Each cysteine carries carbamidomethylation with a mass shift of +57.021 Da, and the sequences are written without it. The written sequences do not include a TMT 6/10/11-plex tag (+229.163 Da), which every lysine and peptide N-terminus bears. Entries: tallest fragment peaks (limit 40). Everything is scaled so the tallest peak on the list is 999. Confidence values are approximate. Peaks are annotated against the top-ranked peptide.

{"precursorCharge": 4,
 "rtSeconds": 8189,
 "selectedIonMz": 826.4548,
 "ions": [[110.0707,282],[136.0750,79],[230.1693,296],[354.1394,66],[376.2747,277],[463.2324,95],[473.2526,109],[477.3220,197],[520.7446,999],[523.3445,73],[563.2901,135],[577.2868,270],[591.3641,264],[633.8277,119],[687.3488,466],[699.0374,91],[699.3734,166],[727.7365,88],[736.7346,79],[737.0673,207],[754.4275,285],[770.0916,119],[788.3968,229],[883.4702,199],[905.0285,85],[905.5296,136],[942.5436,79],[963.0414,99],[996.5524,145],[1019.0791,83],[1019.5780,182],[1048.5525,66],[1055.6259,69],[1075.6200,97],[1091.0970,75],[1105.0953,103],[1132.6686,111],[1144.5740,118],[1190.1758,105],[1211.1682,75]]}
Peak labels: b8++ 520.74, b5+ 687.35, cleaved tag 230.17, y4+ 754.43, imm H 110.07, y1+ 376.27, b9++ 577.29, y3+ 591.36, b6+ 788.40, y5+ 883.47, y2+ 477.32, y14++ isotope 1019.58, b16+++ isotope 699.37, y6+ 996.55, y12++ isotope 905.53, b10++ 633.83, b3+ 473.25, y15++ 1075.62, b7++ 463.23, b16+++ 699.04, y12++ 905.03, y14++ 1019.08, imm Y 136.08, b17+++ 736.73, int DTH 354.14
Ranked matches:
- GGEVDTHDILLDKGEGLVLEYNTK, firm
Modifications: only the fixed ones
Calculated monoisotopic mass: 3301.8014 Da
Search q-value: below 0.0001
Source protein: Glycosyl hydrolase family 13 catalytic domain-containing protein (SLC3A1, A0ABI7XXP2)
Location: 626-649
Neutral mass: 3301.790 Da

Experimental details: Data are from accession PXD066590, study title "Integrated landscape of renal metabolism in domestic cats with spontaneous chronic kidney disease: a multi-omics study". Material from Felis catus was analysed. The sample: material: kidney cortex. Enzymatic digestion was performed using trypsin. The spectra were recorded on Orbitrap Fusion Lumos.